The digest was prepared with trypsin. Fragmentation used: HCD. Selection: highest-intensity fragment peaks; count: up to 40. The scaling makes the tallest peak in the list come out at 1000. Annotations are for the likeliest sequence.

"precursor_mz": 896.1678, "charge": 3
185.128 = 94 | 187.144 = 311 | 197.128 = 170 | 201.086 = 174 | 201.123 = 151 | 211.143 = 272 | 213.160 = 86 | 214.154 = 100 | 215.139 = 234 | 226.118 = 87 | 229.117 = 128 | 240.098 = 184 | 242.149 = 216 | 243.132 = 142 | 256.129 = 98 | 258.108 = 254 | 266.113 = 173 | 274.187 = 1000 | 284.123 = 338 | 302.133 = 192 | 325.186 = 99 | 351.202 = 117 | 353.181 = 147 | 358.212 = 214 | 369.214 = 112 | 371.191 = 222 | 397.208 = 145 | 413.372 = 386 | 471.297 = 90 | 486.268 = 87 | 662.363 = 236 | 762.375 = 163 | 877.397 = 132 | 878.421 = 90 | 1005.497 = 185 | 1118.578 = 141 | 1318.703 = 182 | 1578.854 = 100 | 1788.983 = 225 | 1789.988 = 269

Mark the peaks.
- y2, 274.187
- y4, 486.268
- y6, 762.375
- y7, 877.397
- y8, 1005.497
- y9, 1118.578
- y11, 1318.703
- y13, 1578.854
- y15, 1788.983
- b2, 201.086
- b3, 302.133
- b3-H2O, 284.123
- b4-H2O, 397.208
- IEQ-H2O internal, 353.181
- PIF internal, 358.212
- IEQ internal, 371.191
- LPIF internal, 471.297
- y15 iso1, 1789.988

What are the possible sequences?
EATIEQLLPIFLSLLKDEFPDVR, probability 90%

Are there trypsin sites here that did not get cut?
Cleavage did not occur after K16; the total is 1.

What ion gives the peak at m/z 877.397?
The annotation at m/z 877.397 is y7, which stands for the last 7 residues (DEFPDVR), charge 1+.